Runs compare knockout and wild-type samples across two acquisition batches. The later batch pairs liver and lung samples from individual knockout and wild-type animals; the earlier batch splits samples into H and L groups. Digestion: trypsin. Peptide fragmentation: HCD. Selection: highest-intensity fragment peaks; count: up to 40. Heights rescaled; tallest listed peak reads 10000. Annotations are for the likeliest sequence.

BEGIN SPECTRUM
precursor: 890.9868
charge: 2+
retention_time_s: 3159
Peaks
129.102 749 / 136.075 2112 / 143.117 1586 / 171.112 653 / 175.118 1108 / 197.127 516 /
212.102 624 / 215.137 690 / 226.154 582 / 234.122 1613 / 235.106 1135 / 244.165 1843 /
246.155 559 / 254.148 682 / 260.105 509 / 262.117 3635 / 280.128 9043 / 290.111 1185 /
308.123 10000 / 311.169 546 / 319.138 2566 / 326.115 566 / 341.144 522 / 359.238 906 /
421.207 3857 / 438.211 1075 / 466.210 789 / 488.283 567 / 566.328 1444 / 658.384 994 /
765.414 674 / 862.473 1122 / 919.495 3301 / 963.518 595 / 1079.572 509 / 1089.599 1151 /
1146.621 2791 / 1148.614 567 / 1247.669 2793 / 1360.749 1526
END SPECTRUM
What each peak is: 175.118 y1, 246.155 y2, 359.238 y3, 488.283 y4, 658.384 y6, 1089.599 y11, 1146.621 y12, 1247.669 y13, 1360.749 y14, 308.123 b2, 421.207 b3, 290.111 b2-H2O, 280.128 a2, 143.117 internal GL-CO, 171.112 internal GL, 197.127 internal IT-H2O, 215.137 internal IT, 262.117 internal GGF, 319.138 internal GGFG, 136.075 imm Y
Best candidate: (+57.02)-SYIITGGLGGFGLELAR
Conf.: moderate, 75%